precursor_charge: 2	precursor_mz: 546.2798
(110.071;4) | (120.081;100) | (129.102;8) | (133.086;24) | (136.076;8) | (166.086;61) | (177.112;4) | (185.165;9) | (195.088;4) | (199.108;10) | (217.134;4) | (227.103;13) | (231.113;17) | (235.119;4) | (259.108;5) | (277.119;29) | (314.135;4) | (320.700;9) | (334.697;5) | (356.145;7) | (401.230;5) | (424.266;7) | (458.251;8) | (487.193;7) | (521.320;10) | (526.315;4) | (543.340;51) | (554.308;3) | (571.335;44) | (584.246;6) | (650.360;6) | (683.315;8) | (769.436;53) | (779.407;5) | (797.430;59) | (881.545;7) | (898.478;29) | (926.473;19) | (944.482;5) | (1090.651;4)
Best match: FPRGLPEEF
Conf.: very high, 99%
Chemical formula: C52H74N12O14
Calculated mass: 1090.5447 Da
Precursor mass error: +0.3 ppm
Share of listed intensity explained: 79%
From protein: Collagen alpha-1(XVI) chain (COL16A1, Q07092)
Protein positions: 92-100
Species: Homo sapiens
Residues whose order the peaks leave open: P2-R3
Ion assignments:
- immonium F, 120.081
- y1, 166.086
- internal-PE-CO, 199.108
- a2, 217.134
- internal-PE, 227.103
- y2-H2O, 277.119
- b6²⁺, 334.697
- internal-PEE, 356.145
- b3, 401.230
- internal-PRGL, 424.266
- b4, 458.251
- internal-PRGLP, 521.320
- a5, 543.340
- b5-NH3, 554.308
- b5, 571.335
- internal-PRGLPE, 650.360
- a7, 769.436
- b7, 797.430
- a8, 898.478
- b8, 926.473
- y8, 944.482

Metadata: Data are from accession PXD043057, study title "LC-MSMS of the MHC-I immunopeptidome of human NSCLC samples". The sample originates from Homo sapiens. The peptides were analyzed without enzymatic digestion. Which instrument? orbitrap.